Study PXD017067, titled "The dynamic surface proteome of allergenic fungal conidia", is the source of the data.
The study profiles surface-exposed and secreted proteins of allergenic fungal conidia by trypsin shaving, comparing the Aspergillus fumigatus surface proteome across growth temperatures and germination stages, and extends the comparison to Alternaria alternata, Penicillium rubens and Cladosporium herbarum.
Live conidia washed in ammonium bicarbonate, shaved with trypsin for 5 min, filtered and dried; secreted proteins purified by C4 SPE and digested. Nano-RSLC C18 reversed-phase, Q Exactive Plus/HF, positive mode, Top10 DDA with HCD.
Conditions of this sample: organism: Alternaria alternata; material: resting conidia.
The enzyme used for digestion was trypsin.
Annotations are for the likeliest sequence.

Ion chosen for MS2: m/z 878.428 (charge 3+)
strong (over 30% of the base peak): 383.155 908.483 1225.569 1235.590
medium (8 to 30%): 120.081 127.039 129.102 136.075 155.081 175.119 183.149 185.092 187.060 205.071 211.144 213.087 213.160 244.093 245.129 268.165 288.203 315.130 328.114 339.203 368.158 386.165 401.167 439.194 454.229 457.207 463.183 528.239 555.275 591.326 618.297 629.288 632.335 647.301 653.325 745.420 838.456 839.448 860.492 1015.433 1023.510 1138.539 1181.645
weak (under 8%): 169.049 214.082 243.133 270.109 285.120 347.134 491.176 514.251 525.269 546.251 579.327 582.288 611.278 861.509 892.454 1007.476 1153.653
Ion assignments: 175.119 [y1 +R]; 288.203 [y2 +L]; 632.335 [y5 +NTE]; 745.420 [y6 +L]; 908.483 [y7 +Y]; 1023.510 [y8 +D]; 1138.539 [y9 +D]; 1235.590 [y10 +P]; 618.297 [y10²⁺]; 546.251 [b7]; 647.301 [b8 +T]; 214.082 [b3-H2O]; 285.120 [b4-H2O]; 386.165 [b5-H2O]; 457.207 [b6-H2O]; 528.239 [b7-H2O]; 629.288 [b8-H2O]; 244.093 [DAG internal]; 268.165 [AVP internal]; 315.130 [QDA internal]; 328.114 [PDD internal]; 339.203 [PIQ internal]; 454.229 [PIQD internal]; 491.176 [PDDY internal]; 525.269 [PIQDA internal]; 582.288 [PIQDAG internal]; 136.075 [immonium Y]
Candidate sequences: {"SGSATAATPIQDAGAVPDDYLNTELR": "90%"}
Mods: none
Monoisotopic mass: 2632.2617 Da
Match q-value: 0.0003
Precursor neutral mass: 2632.262 Da